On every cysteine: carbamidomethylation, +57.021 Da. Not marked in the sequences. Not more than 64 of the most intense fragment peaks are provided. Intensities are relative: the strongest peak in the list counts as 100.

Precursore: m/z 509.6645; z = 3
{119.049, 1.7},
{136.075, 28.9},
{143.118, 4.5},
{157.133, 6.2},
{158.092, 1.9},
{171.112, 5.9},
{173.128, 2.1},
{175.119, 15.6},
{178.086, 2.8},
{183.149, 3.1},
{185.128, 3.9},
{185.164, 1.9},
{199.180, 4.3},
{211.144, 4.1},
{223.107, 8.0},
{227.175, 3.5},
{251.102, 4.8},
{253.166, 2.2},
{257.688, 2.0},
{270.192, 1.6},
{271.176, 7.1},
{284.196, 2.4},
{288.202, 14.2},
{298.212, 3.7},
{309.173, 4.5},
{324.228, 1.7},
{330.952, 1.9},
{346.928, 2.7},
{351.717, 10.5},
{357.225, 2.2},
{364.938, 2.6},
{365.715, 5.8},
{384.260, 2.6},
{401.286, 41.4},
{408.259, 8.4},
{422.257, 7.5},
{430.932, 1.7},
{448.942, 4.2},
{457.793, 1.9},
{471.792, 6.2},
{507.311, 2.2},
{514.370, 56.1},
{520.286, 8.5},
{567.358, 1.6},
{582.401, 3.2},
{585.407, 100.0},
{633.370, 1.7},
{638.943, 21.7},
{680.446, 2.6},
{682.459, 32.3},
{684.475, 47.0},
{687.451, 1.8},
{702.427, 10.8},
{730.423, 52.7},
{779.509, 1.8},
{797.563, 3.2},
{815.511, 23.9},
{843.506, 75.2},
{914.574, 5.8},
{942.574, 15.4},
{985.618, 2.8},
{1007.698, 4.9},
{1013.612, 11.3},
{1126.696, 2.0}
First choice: YSIRPLIVALILR
How sure: high
Modified residues: none; Molecular formula: C73H127N19O16; Calculated monoisotopic mass: 1525.9708 Da; Share of listed intensity explained: 93%; Bond coverage: 12 of 12; Protein: Inositol 1,4,5-trisphosphate-gated calcium channel ITPR3 (ITPR3, Q14573); Residues: 2259-2271; Species: Homo sapiens; Order taken from the database: none
Interpreted peaks:
- 175.119: y1
- 288.202: y2
- 401.286: y3
- 514.370: y4
- 257.688: y4^2
- 585.407: y5
- 684.475: y6
- 797.563: y7
- 1007.698: y9
- 582.401: y10^2
- 638.943: y11^2
- 682.459: y12^2
- 251.102: b2
- 520.286: b4
- 309.173: b5^2
- 730.423: b6
- 365.715: b6^2
- 843.506: b7
- 422.257: b7^2
- 942.574: b8
- 471.792: b8^2
- 1013.612: b9
- 507.311: b9^2
- 1126.696: b10
- 158.092: y1-NH3
- 270.192: y2-H2O
- 271.176: y2-NH3
- 384.260: y3-NH3
- 223.107: a2
- 702.427: a6
- 815.511: a7
- 914.574: a8
- 985.618: a9
- 143.118: internal VA-CO
- 157.133: internal AL-CO
- 171.112: internal VA
- 183.149: internal PL-CO
- 185.128: internal AL
- 199.180: internal LI-CO
- 211.144: internal PL
- 227.175: internal LI
- 284.196: internal IVA
- 298.212: internal ALI
- 324.228: internal PLI
- 357.225: internal SIR
- 136.075: immonium Y

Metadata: Sample from Homo sapiens. Digestion of the proteins employed trypsin. Fragmentation used: HCD.